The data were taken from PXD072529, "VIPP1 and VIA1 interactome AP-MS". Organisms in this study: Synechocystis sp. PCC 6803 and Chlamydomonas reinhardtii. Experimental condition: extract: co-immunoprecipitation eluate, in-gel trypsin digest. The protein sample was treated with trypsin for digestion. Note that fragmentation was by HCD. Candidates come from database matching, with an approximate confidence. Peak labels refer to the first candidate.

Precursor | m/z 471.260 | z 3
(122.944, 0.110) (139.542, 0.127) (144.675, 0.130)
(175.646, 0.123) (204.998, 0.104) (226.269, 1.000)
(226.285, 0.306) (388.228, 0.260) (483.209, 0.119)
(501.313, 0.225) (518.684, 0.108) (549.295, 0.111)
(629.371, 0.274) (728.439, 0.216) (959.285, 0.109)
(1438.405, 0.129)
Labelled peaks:
y4: 388.23
y5 +L: 501.31
y6 +Q: 629.37
y7 +V: 728.44
Peptide matches:
1. DAQGLAQVQLAAAR 90%
Modifications: none
Chemical formula: C59H102N20O20
Intensity explained: 28%
Precursor neutral mass: 1410.758 Da
Order taken from the database: D1-Q7, A11-R14